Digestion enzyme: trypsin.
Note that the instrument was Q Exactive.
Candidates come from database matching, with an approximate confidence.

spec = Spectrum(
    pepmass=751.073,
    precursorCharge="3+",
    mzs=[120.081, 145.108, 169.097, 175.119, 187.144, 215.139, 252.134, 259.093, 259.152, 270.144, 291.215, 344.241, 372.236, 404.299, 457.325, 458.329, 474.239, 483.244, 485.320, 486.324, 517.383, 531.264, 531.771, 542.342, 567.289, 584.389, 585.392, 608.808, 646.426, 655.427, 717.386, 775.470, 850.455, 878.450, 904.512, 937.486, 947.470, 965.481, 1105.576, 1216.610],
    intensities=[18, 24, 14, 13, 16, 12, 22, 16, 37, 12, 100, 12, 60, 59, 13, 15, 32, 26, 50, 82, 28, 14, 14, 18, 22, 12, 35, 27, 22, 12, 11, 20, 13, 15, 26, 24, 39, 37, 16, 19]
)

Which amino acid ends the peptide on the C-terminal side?
Lysine, K.

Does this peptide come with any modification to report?
Yes, the following: an iTRAQ 4-plex tag on the N-terminus and an iTRAQ 4-plex tag on K17.

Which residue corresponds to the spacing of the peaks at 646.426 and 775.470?
The residue mass of glutamate (E) is 129.043, which matches the gap of 129.044.

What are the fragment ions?
120.081 imm F, 145.108 whole tag, 169.097 PA internal, 187.144 TI-CO internal, 215.139 TI internal, 252.134 PAT-H2O internal, 259.093 EE internal, 270.144 PAT internal, 291.215 y1, 404.299 y2, 474.239 b7-H2O^2, 483.244 b7^2, 517.383 y3, 531.264 b3, 531.771 b8^2, 567.289 b9^2, 608.808 b10-H2O^2, 646.426 y4, 775.470 y5, 850.455 a6, 878.450 b6, 904.512 y6, 937.486 a7, 947.470 b7-H2O, 965.481 b7, 1216.610 b10-H2O

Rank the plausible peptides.
[+144.1021]-DRDVTFSPATIEEELIK[+144.1021]
Estimated confidence: secure, 99%

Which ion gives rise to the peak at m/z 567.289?
Peak m/z 567.289 -> b9^2: the first 9 residues (DRDVTFSPA), charge 2+.